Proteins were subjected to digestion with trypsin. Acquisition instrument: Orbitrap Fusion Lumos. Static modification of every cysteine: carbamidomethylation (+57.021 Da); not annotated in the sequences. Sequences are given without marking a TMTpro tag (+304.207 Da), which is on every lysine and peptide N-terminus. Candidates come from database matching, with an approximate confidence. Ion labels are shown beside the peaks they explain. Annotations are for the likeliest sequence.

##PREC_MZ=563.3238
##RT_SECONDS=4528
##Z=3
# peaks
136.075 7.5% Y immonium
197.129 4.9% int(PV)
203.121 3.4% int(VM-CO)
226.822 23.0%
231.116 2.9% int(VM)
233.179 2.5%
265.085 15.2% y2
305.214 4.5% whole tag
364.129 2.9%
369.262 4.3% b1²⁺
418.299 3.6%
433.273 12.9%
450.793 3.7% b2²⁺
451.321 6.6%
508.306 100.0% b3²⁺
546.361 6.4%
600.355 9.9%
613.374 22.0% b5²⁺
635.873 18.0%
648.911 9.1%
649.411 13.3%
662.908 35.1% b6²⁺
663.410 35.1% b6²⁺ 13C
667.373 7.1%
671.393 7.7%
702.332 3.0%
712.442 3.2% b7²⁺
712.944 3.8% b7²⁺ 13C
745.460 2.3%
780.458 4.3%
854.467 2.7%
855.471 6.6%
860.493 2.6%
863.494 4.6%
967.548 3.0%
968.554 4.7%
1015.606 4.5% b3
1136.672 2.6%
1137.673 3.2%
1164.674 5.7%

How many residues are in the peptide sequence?
Length: 9 residues.

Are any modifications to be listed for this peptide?
Nope.

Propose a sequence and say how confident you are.
KYDIPVVMD - very strong

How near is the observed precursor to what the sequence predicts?
The computed m/z is 563.3243; the error is therefore -0.9 ppm.

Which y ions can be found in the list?
y2.

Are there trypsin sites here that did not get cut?
Total missed: 1 (after K1).